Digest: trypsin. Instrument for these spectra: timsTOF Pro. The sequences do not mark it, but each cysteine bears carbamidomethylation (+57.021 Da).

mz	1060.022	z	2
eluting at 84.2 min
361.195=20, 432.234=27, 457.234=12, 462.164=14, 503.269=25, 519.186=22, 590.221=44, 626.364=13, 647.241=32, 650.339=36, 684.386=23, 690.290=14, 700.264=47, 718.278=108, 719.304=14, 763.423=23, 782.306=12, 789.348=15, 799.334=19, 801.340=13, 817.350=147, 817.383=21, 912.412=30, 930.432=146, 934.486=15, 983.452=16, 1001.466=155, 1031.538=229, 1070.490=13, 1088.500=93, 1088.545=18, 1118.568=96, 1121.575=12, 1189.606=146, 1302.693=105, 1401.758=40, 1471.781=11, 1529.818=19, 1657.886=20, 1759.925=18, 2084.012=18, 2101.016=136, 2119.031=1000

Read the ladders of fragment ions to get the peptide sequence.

Precursor m/z 1060.022 at 2+ works out to 2118.029 Da neutral mass.

y ions, from the C-terminus, starting at water plus a proton (19.018):
y2 361.195: +342.177 = a mass that would fit R + W
y3 432.234: +71.039 = A
y4 503.269: +71.035 = A
y5 650.339: +147.070 = F
y6 763.423: +113.084 = L/I
y8 934.486: +171.063 = a mass that would fit G + N
y9 1031.538: +97.052 = P
y10 1118.568: +87.030 = S
y11 1189.606: +71.038 = A
y12 1302.693: +113.087 = L/I
y13 1401.758: +99.065 = V
y 1529.818: +128.060 = a mass that would fit Q, or A + G
y 1657.886: +128.068 = Q
From the last y ion to the intact peptide (MH+): 461.15 = an unassigned stretch

b ions in order from the N-terminus, measured from a proton (1.007):
b 462.164: +461.157 = an unassigned stretch
b 590.221: +128.057 = Q
b 647.241: +57.020 = G
b 718.278: +71.037 = A
b 817.350: +99.072 = V
b 930.432: +113.082 = L/I
b 1001.466: +71.034 = A
b 1088.500: +87.034 = S

These singly charged ions give only part of the sequence: (461.157 Da)QGAVLASP(171.063 Da)LFAA(342.177 Da). L = Leu or Ile.

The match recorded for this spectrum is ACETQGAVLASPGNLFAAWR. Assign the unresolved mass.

- AC[+57.0215]ET: calculated 461.158, observed 461.157
- GN: calculated 171.064, observed 171.063
- WR: calculated 342.180, observed 342.177
Total: 2118.032 Da calculated, 2118.029 Da from the precursor.

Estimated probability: 0.99
Marked peaks: y2 361.20; y3 432.23; b4 462.16; y4 503.27; internal CETQ 519.19; b5 590.22; b6 647.24; y5 650.34; a7 690.29; b7-H2O 700.26; b7 718.28; y6 763.42; a8 789.35; b8-H2O 799.33; b8 817.35; b9-H2O 912.41; b9 930.43; y8 934.49; b10-H2O 983.45; b10 1001.47; y9 1031.54; b11-H2O 1070.49; b11 1088.50; y10 1118.57; y11 1189.61; y12 1302.69; y13 1401.76; y15 1529.82; y16 1657.89; prec 2119.03